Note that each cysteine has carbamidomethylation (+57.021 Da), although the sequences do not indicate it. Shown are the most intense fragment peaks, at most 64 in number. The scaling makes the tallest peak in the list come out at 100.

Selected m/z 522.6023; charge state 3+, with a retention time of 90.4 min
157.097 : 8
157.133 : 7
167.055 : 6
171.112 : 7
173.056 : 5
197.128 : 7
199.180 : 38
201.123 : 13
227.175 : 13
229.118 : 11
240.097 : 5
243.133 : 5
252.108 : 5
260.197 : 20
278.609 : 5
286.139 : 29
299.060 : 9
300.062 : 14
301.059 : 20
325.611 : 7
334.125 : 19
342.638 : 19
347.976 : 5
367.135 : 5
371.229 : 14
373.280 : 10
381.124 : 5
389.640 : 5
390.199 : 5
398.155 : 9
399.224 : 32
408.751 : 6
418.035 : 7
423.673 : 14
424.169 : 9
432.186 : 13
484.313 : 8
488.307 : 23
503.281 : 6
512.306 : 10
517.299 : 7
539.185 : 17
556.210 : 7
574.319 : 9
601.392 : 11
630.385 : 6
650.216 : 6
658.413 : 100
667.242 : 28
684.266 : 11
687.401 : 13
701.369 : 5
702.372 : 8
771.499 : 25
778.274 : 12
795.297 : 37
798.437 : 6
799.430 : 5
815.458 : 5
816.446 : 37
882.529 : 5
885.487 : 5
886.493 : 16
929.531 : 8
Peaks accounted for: 173.056 (b2), 260.197 (y2), 286.139 (internal-GID), 325.611 (b6-NH3^2+), 334.125 (b6^2+), 367.135 (internal-DNH), 373.280 (y3), 389.640 (b7-NH3^2+), 398.155 (b7^2+), 399.224 (internal-LGID), 488.307 (y4), 539.185 (b5), 601.392 (y5), 650.216 (b6-NH3), 658.413 (y6), 667.242 (b6), 771.499 (y7), 778.274 (b7-NH3), 795.297 (b7), 882.529 (y8-NH3)
Proposed peptide: GDNHDQQLGIDIIK (near certain)
Molecular formula: C66H108N20O24; Precursor error: +0.3 ppm; Bonds covered: 9 of 13; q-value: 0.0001; Protein match: Chaperonin GroEL (groEL, O67943); Location: 431-444; Observed mass: 1564.785 Da

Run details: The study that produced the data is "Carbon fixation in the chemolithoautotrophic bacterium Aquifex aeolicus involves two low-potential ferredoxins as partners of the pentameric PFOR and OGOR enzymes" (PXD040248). The sample derives from Aquifex aeolicus. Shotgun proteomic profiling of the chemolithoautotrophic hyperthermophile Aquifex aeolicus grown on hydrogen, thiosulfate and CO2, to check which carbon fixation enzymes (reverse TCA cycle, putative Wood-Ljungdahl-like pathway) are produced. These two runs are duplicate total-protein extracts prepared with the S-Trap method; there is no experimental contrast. The sample: strain: VF5; material: cells; medium: SME mineral medium with thiosulfate under H2/CO2; time: late exponential phase; extract: total protein extract (5% SDS), S-Trap digestion. The peptides result from digestion with trypsin. Acquired on Q Exactive with HCD.